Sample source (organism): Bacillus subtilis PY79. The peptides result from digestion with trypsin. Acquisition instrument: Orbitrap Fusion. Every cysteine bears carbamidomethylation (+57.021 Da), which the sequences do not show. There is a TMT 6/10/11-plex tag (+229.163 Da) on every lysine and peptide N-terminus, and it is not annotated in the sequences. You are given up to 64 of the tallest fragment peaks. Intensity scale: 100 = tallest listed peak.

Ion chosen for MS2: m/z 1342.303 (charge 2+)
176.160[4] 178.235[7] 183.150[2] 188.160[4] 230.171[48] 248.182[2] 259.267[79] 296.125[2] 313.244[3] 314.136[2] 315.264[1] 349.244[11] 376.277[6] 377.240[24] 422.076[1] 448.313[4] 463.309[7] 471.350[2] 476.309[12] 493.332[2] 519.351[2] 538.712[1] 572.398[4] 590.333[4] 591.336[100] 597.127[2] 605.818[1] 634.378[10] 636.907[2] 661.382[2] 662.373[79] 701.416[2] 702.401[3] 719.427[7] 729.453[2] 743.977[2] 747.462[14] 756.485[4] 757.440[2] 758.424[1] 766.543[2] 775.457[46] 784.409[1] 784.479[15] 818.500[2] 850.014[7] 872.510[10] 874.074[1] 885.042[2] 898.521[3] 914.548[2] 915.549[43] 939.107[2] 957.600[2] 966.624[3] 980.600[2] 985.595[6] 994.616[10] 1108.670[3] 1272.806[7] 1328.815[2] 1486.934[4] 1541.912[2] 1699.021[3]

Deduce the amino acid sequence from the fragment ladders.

The precursor has m/z 1342.303 and charge 2+, which gives a neutral mass of 2682.591 Da.

y ladder from the C-terminus, baseline water + proton = 19.018:
y1 376.277: +357.259 = K(+229.16)
y2 463.309: +87.032 = S
y4 719.427: +256.118 = a mass that would fit Q + Q
y5 818.500: +99.073 = V
y6 915.549: +97.049 = P
y7 1272.806: +357.257 = K(+229.16)
y9 1486.934: +214.128 = a gap that may be L/I + T (this step gives no order)
y11 1699.021: +212.087 = a gap that may be D + P (this step gives no order)
Mass difference, last y ion to MH+: 984.58 = a gap, not read here

Beginning at a proton (1.007), read the b ions from the N-terminus:
b1 377.240: +376.233 = F with the terminal +229.16
b2 476.309: +99.069 = V
b3 591.336: +115.027 = D
b4 662.373: +71.037 = A
b5 775.457: +113.084 = L/I
b6 872.510: +97.053 = P
b7 985.595: +113.085 = L/I

From these steps alone: FVDALPL[212.087 Da][214.128 Da]KPV[256.118 Da]SK. L is written for L/I.

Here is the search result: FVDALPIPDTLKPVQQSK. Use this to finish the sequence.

212.087 = PD (calculated 212.080)
214.128 = TL (calculated 214.132)
256.118 = QQ (calculated 256.117)
The whole peptide comes to 2682.593 Da, against 2682.591 measured.

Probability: 99%
What each peak is:
cleaved tag 230.171
internal-PDT-H2O 296.125
internal-PDT 314.136
a1 349.244
y1 376.277
b1 377.240
a2 448.313
y2 463.309
internal-LK 471.350
b2 476.309
internal-TLK 572.398
b3 591.336
a4 634.378
b4 662.373
y4-H2O 701.416
y4-NH3 702.401
y4 719.427
y9++ 743.977
a5 747.462
b5-H2O 757.440
b5 775.457
internal-PDTLK 784.479
y5 818.500
y11++ 850.014
b6 872.510
b12++ 885.042
y6-NH3 898.521
y6 915.549
a7 957.600
b7 985.595
y7 1272.806
y9 1486.934
y11 1699.021